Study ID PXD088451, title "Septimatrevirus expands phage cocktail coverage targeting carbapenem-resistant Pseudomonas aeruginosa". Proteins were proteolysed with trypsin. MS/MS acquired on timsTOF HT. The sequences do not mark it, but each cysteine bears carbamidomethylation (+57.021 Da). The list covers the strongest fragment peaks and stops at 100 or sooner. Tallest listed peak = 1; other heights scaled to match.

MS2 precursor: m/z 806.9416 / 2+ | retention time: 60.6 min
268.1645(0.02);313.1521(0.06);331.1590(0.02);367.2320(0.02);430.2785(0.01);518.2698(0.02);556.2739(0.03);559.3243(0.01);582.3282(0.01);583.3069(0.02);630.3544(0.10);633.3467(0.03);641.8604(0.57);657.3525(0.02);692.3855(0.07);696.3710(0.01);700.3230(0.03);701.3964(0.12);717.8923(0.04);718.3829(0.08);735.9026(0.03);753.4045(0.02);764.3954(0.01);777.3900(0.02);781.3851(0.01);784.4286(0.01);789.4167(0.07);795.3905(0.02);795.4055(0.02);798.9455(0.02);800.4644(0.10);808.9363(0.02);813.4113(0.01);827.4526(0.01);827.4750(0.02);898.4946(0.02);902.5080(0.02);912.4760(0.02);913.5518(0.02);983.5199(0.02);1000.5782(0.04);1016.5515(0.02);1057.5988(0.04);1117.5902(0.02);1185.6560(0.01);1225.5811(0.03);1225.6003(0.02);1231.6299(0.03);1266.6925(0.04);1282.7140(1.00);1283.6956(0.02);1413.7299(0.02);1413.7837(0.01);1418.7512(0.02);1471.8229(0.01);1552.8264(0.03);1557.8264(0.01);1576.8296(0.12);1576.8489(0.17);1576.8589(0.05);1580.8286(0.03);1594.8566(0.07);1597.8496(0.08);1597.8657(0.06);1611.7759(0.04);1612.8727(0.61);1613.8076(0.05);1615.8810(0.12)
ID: AASTPQGSLVAAEAIAR
Conf.: 0.99
Mods: none; Molecular formula: C68H117N21O24; Calculated mass: 1611.8580 Da; Precursor error: +6.6 ppm; Share of listed intensity explained: 66%; Bond coverage: 12 of 16; From protein: Baseplate protein J-like barrel domain-containing protein (A0A6M4B7M4); Location: 39-55; Neutral mass: 1611.869 Da; Cleavage: one end was not made by the enzyme; Order taken from the database: A14-R17
Fragment matches: 430.2785 = y4, 559.3243 = y5, 630.3544 = y6, 701.3964 = y7, 800.4644 = y8, 913.5518 = y9, 1000.5782 = y10, 1057.5988 = y11, 1185.6560 = y12, 1282.7140 = y13, 641.8604 = y13 2+, 692.3855 = y14 2+, 735.9026 = y15 2+, 331.1590 = b4, 556.2739 = b6, 700.3230 = b8, 813.4113 = b9, 912.4760 = b10, 983.5199 = b11, 633.3467 = y13-NH3 2+, 313.1521 = b4-H2O, 795.4055 = b9-H2O, 1612.8727 = prec, 582.3282 = int PQGSLV